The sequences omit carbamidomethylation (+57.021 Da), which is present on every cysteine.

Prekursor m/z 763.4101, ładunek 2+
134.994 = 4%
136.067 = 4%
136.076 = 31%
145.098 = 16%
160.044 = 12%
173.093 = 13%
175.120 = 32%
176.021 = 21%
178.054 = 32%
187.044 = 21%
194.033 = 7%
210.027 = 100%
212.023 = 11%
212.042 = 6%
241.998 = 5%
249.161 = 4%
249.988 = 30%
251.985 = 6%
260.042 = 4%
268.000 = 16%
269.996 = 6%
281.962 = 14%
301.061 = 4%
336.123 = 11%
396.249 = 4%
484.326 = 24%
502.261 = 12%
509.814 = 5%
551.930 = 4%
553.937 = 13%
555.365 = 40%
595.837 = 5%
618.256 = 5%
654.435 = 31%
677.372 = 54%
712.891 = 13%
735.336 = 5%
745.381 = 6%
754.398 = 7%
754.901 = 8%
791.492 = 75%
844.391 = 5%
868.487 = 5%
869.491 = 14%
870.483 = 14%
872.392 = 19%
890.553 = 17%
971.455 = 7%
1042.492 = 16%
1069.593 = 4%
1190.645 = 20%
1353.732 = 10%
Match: TAYGDQVHVAPVLR
Estimated confidence: near certain
Also possible: -
Mods: none | Elemental formula: C68H108N20O20 | Calculated mass: 1524.8049 Da | Matched intensity: 53% | Backbone bonds with an ion: 10 of 13 | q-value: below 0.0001
Peak annotations: 791.492 is y7, 677.372 is y12^2, 555.365 is y5, 175.120 is y1, 654.435 is y6, 136.076 is imm(Y), 484.326 is y4, 872.392 is b8, 890.553 is y8, 1042.492 is b10, 145.098 is a2, 173.093 is b2, 712.891 is y13^2, 336.123 is internal YGD, 1353.732 is y12, 754.901 is precursor-NH3^2, 754.398 is precursor-H2O^2, 971.455 is b9, 618.256 is b6-H2O, 509.814 is y9^2, 735.336 is b7, 595.837 is y11^2, 396.249 is y7^2

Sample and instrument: Enzymatic digestion was performed using trypsin. Instrument of acquisition: Q Exactive.